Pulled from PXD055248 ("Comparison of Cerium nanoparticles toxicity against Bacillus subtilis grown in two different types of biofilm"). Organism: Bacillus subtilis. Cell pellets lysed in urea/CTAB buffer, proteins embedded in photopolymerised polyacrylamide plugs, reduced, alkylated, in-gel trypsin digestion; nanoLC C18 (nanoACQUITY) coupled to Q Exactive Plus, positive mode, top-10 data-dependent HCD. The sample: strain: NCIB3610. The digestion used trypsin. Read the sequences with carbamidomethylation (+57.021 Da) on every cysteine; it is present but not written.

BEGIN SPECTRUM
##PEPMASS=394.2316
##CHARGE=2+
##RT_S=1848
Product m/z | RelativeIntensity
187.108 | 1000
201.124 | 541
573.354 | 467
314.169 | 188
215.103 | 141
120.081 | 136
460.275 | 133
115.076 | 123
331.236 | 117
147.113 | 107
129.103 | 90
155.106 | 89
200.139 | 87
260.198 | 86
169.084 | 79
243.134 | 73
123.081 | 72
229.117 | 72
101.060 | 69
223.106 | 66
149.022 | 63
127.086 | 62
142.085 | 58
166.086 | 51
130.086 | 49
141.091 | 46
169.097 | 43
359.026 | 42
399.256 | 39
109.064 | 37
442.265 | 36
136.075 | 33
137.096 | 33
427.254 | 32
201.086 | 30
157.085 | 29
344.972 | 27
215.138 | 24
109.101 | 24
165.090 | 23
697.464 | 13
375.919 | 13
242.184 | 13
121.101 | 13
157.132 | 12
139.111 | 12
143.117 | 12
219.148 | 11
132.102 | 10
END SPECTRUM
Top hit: DVLEALK
Conf.: 99%
Modified residues: none; Chemical formula: C35H62N8O12; Backbone bonds with an ion: 5 of 6; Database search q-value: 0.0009; Residues whose order the peaks leave open: D1-V2
Peak labels: y1-H2O 129.10; y1-NH3 130.09; y1 147.11; a2 187.11; int EA 201.09; b2 215.10; int LE-CO 215.14; int LE 243.13; y2 260.20; int LEA 314.17; y3 331.24; int LEAL 427.25; y4-H2O 442.27; y4 460.28; y5 573.35